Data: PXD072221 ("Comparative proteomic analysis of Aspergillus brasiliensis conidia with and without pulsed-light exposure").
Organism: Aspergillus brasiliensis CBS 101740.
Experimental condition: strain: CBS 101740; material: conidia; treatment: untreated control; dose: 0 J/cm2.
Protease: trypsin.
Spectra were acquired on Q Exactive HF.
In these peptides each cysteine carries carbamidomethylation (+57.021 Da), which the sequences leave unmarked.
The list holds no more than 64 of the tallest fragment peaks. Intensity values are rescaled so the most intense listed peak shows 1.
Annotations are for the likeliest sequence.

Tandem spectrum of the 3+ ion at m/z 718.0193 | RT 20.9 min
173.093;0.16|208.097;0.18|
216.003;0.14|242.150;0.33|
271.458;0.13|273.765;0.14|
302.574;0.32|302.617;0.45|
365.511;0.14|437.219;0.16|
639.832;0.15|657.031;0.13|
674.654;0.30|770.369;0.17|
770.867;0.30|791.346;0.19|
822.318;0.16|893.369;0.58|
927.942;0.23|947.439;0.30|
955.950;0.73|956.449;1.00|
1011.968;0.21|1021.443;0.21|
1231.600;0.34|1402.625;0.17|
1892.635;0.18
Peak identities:
- y7+, 822.318
- y8+, 893.369
- y9+, 1021.443
- y11+, 1231.600
- y14++, 770.369
- y19++, 955.950
- b2+, 242.150
- y19-NH3++, 947.439
- y14++ iso1, 770.867
- y19++ iso1, 956.449
Best hit: LQGTGGVHGNPLKADDCEGVK
How sure: 0.90
Molecular formula: C89H146N28O32S
Monoisotopic mass: 2151.0379 Da
Mass error: -0.8 ppm
Cleavages seen: 6 of 20
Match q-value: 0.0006
Protein: Transketolase (ASPBRDRAFT_194499, A0A1L9UPI5)
Protein positions: 257-277
Taxon: Aspergillus brasiliensis
Observed mass: 2151.036 Da